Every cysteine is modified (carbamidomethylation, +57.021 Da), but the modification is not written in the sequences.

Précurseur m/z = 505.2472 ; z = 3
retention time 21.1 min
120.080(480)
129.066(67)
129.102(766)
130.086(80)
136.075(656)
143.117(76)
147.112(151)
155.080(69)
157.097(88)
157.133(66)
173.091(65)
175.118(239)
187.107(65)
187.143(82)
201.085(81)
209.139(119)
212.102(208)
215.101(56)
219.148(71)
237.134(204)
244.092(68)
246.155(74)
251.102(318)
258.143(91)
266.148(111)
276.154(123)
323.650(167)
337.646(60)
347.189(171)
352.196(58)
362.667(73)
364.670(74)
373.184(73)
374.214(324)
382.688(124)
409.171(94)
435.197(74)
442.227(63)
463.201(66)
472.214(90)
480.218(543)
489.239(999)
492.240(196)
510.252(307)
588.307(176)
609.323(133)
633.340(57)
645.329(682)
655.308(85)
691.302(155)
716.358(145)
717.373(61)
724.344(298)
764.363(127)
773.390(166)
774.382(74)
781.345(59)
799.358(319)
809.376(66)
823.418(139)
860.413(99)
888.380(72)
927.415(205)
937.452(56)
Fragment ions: 147.112: y1 +K, 276.154: y2 +E, 347.189: y3 +A, 510.252: y4 +Y, 609.323: y5 +V, 724.344: y6 +D, 823.418: y7 +V, 937.452: y8 +N, 237.134: b2 +HV, 480.218: b4 +EN, 691.302: b6 +PN, 129.102: y1-H2O, 130.086: y1-NH3, 258.143: y2-H2O, 492.240: y4-H2O, 463.201: b4-NH3, 337.646: b6-NH3++, 888.380: b8-NH3, 209.139: a2, 136.075: imm(Y)
What it could be:
* HVENPNVDVYAEK (prob. 99%)
Matched intensity: 39%; Species: Caenorhabditis elegans; Residues whose order the peaks leave open: H1-V2, E3-N4

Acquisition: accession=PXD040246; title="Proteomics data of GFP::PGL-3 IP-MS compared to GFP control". The origin of the sample is Caenorhabditis elegans. Experimental condition: material: embryos; treatment: heat stress (26 °C); extract: GFP-Trap immunoprecipitation. The peptides come from proteins digested with trypsin. Fragment spectra were generated by HCD and measured on Orbitrap Exploris 480.